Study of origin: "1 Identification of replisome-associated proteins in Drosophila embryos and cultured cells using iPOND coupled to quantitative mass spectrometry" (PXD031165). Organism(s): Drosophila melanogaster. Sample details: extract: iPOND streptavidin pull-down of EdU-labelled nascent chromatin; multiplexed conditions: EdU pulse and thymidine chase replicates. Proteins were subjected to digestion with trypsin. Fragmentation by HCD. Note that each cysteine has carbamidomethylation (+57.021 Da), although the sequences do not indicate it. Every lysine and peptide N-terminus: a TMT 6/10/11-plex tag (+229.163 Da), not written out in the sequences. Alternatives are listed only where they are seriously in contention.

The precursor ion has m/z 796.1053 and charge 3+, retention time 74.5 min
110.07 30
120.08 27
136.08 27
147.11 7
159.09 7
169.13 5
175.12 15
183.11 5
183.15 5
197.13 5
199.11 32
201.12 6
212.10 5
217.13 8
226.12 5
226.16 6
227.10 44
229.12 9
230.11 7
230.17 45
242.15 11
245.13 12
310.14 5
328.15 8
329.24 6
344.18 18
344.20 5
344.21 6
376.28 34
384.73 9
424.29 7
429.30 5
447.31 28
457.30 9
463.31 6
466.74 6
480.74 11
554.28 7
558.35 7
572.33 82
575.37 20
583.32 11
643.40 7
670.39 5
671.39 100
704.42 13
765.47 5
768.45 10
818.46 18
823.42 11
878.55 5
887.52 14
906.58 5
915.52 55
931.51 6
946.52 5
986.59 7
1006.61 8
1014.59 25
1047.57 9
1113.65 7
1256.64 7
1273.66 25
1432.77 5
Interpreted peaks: 376.28 y1+, 447.31 y2+, 575.37 y3+, 704.42 y4+, 818.46 y5+, 946.52 y6+, 1047.57 y7+, 1273.66 y9+, 344.21 b1+, 457.30 b2+, 572.33 b3+, 671.39 b4+, 768.45 b5+, 915.52 b6+, 1014.59 b7+, 1113.65 b8+, 558.35 y3-NH3+, 344.20 y4-NH3++, 1256.64 y9-NH3+, 429.30 a2+, 643.40 a4+, 887.52 a6+, 986.59 a7+, 169.13 int(VP-CO), 197.13 int(VP), 199.11 int(PE-CO), 201.12 int(ID-CO), 212.10 int(TQ-H2O), 217.13 int(PF-CO), 227.10 int(PE), 229.12 int(ID), 230.11 int(TQ), 245.13 int(PF), 310.14 int(PET-H2O), 328.15 int(PET), 120.08 Imm-F, 230.17 tag ion
Best match: NIDVPFVVPETQNEQAK
Estimated probability: 99%
Alternatives: none
Theoretical neutral mass: 2385.2946 Da; Organism: Drosophila melanogaster; Observed mass: 2385.294 Da; Residues the ladder does not order: P9-E10